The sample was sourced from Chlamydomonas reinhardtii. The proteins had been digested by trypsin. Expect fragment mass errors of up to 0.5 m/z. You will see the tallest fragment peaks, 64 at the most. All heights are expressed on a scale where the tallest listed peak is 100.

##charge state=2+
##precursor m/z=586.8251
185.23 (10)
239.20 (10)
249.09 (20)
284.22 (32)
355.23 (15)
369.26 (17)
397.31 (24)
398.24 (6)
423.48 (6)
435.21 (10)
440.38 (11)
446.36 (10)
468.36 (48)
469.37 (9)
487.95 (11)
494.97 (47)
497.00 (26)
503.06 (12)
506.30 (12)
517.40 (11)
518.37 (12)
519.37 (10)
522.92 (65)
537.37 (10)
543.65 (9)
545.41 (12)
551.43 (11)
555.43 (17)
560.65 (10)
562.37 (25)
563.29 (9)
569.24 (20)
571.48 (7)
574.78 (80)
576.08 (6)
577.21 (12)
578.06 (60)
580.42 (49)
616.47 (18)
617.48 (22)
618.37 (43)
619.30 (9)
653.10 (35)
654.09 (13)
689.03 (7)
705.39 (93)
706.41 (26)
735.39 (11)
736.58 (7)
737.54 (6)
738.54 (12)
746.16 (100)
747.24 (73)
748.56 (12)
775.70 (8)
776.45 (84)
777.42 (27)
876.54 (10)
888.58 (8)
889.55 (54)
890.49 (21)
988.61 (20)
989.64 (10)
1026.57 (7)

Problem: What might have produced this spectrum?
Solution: LAVLASPSTADK
Probability correct: 0.99

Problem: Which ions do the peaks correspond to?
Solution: 185.23 = b2, 284.22 = b3, 369.26 = a4, 397.31 = b4, 398.24 = b4 M+1, 440.38 = a5, 468.36 = b5, 469.37 = b5 M+1, 494.97 = y10++, 537.37 = b6-H2O, 555.43 = b6, 578.06 = parent-H2O++, 618.37 = y6, 619.30 = y6 M+1, 705.39 = y7, 706.41 = y7 M+1, 776.45 = y8, 777.42 = y8 M+1, 889.55 = y9, 890.49 = y9 M+1, 988.61 = y10, 989.64 = y10 M+1, 1026.57 = b11

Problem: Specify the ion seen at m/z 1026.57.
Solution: m/z 1026.57 = b11; the first 11 residues (LAVLASPSTAD), charge 1+.

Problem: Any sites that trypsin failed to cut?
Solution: Missed sites: 0.

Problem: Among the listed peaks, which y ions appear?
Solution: y6, y7, y8, y9 and y10.